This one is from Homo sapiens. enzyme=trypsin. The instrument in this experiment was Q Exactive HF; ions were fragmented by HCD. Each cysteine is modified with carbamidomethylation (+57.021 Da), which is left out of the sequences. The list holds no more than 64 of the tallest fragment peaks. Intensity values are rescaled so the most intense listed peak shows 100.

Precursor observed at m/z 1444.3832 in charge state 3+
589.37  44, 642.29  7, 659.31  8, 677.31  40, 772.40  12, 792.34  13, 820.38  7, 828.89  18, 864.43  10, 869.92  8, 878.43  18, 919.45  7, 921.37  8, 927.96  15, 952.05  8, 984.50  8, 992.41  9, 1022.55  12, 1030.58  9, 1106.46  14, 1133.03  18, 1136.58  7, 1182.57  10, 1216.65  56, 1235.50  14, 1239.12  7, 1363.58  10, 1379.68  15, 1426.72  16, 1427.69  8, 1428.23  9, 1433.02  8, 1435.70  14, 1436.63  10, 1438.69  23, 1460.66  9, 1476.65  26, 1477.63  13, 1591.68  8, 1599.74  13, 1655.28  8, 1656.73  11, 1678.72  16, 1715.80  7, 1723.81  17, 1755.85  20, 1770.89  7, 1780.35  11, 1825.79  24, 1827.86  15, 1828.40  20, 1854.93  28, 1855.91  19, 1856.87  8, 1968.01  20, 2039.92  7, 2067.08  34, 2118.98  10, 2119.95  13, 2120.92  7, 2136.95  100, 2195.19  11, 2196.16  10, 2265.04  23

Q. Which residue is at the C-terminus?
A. Lysine, symbol K.

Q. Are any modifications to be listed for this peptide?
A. Modifications to report: none.

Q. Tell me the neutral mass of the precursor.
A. 4330.128 Da, which is the difference m/z − 1.00728 multiplied by 3.

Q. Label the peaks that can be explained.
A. {"y6": 677.31, "y7 +D": 792.34, "y8 +E": 921.37, "y9 +A": 992.41, "y10 +N": 1106.46, "y11 +E": 1235.50, "y12 +Q": 1363.58, "y13 +L": 1476.65, "y14 +D": 1591.68, "y15 +S": 1678.72, "y16 +F": 1825.79, "y18 +TI": 2039.92, "y19 +P": 2136.95, "y20 +K": 2265.04, "y20(2+)": 1133.03, "y21(2+) +V": 1182.57, "y22(2+) +L": 1239.12, "y30(2+)": 1655.28, "y31(2+) +H": 1723.81, "y32(2+) +I": 1780.35, "b6": 659.31, "b7 +I": 772.40, "b9 +IH": 1022.55, "b10 +N": 1136.58, "b12 +NE": 1379.68, "b14 +GY": 1599.74, "b15(2+) +G": 828.89, "b16 +V": 1755.85, "b16(2+)": 878.43, "b17 +V": 1854.93, "b17(2+)": 927.96, "b18 +L": 1968.01, "b18(2+)": 984.50, "b19 +V": 2067.08, "b20 +K": 2195.19, "b26(2+)": 1428.23, "y19-H2O": 2118.98, "y19-NH3": 2119.95, "y33-NH3(2+)": 1828.40, "b6-NH3": 642.29, "b15-NH3(2+)": 820.38, "b16-NH3(2+)": 869.92, "b17-NH3(2+)": 919.45, "precursor-NH3(3+)": 1438.69}

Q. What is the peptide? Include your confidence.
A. ISMVNNIIHNNEGYGVVLVKPTIFSDLQENAEDGTEENK (almost certain)

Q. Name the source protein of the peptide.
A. SHC SH2 domain-binding protein 1 (SHCBP1, Q8NEM2), residues 529 to 567.

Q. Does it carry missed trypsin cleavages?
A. No missed sites.

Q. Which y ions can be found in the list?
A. y6, y7, y8, y9, y10, y11, y12, y13, y14, y15, y16, y18, y19, y20, y21, y22, y30, y31 and y32.

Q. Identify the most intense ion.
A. That's y19 at m/z 2136.95, in other words the last 19 residues (PTIFSDLQENAEDGTEENK), charge 1+.